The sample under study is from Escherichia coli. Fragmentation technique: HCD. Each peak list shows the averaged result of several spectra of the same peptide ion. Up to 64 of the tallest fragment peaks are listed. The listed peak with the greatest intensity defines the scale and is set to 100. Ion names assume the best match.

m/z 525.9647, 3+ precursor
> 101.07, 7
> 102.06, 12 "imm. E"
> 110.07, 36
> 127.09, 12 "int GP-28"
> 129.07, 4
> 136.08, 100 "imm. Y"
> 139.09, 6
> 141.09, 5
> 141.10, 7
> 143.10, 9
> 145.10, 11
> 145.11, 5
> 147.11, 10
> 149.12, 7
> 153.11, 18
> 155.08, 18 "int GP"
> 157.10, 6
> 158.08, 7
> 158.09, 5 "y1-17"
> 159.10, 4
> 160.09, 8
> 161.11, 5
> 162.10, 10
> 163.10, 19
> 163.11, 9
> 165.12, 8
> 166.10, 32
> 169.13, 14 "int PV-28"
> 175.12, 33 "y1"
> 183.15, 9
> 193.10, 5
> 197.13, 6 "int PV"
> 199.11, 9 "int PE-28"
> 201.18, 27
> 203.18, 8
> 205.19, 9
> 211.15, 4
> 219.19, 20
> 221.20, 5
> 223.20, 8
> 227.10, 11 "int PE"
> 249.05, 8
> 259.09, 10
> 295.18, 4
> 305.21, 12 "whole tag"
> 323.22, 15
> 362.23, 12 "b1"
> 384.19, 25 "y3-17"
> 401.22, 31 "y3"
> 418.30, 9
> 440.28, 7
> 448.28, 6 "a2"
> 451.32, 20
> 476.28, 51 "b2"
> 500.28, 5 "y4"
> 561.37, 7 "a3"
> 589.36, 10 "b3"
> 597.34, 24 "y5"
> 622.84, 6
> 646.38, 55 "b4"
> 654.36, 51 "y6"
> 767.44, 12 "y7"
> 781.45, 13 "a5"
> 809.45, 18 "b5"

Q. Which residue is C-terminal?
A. It is arginine (R).

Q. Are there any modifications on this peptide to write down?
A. Yes, specifically an iTRAQ 8-plex tag on the N-terminus.

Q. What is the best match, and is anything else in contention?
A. (itraq8)-GNIGYIGPVPER
How sure: 0.99

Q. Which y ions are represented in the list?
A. y1, y3, y4, y5, y6 and y7.